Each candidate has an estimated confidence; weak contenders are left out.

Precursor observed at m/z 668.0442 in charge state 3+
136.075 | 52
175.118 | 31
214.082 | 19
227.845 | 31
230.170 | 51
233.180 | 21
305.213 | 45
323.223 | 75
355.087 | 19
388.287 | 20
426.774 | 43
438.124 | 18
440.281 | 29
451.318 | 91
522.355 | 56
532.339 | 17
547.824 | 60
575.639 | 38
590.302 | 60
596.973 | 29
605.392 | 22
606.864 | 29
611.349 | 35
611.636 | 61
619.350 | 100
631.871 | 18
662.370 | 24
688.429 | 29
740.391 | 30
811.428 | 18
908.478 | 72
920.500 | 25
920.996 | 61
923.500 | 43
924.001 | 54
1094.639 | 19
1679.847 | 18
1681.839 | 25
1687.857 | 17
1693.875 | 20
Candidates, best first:
* (+304.21)-K(+304.21)DQNPAEC(+57.02)K(+304.21): 99%
PTMs: a TMTpro tag on the N-terminus, a TMTpro tag on K1, carbamidomethylation on C8 and a TMTpro tag on K9
Molecular formula: C67[13C]21H147N17[15N]6O26S
Theoretical neutral mass: 2001.1135 Da
Cleavages seen: 6 of 8
Observed mass: 2001.111 Da
Fragment annotation: [(305.213, "whole tag"), (426.774, "b2++"), (451.318, "y1"), (547.824, "b4++"), (611.349, "y2"), (631.871, "b6++"), (662.370, "p-NH3+++"), (740.391, "y3"), (811.428, "y4"), (908.478, "y5"), (1094.639, "b4")]

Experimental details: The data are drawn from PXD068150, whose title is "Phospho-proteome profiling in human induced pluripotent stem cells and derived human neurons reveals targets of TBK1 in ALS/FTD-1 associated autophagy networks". Biological source: Homo sapiens. Conditions of this sample: method: TMTpro 18-plex, Orbitrap HCD MS2. Proteolysis was carried out with trypsin. Fragmentation used: HCD.